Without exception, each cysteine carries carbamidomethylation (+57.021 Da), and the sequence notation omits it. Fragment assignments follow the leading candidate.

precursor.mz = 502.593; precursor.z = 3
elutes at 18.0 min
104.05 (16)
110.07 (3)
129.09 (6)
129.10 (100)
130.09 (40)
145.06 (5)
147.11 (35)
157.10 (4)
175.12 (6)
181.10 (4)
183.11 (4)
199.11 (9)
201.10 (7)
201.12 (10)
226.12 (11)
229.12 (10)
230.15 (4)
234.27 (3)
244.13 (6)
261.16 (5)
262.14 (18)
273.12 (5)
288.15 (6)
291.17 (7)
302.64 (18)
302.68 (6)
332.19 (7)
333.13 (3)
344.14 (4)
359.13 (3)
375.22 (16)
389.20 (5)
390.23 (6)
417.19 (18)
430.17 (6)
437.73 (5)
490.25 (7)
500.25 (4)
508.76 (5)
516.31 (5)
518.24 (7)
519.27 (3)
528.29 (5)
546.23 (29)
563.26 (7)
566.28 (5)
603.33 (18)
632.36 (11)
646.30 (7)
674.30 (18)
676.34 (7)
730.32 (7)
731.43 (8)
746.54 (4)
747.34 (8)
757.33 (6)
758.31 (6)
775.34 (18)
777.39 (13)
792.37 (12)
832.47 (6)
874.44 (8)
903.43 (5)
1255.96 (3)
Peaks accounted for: y(1) at 147.11, y(2) at 262.14, y(3) at 375.22, y(4) at 490.25, y(5) at 603.33, y(6) at 731.43, b(2) at 288.15, b(3) at 417.19, b(4) at 546.23, b(5) at 674.30, b(6) at 775.34, b(7) at 903.43, b(8)(2+) at 508.76, b(9)(2+) at 566.28, y(1)-18 at 129.10, y(1)-17 at 130.09, y(2)-18 at 244.13, b(6)-18 at 757.33, b(6)-17 at 758.31, b(8)-17(2+) at 500.25, a(3) at 389.20, a(4) at 518.24, a(5) at 646.30, int LD-28 at 201.12, int LD at 229.12, int TK at 230.15, int DLD at 344.14, imm(M) at 104.05
Peptide: RMEEQTKLDLDK [0.99]
Mods: none | Intensity explained: 65% | Bond coverage: 10 of 11 | Taxon: Echinococcus multilocularis | Measured neutral mass: 1504.757 Da | Order not shown by the fragments: R1-M2

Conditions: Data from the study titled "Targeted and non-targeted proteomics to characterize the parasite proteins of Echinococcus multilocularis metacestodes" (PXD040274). The sample comes from Echinococcus multilocularis. Experimental condition: material: metacestode vesicle tissue; method: nanoLC C18, Q Exactive, data-dependent label-free. Proteins were cut into peptides with trypsin. Precursor fragmentation: HCD.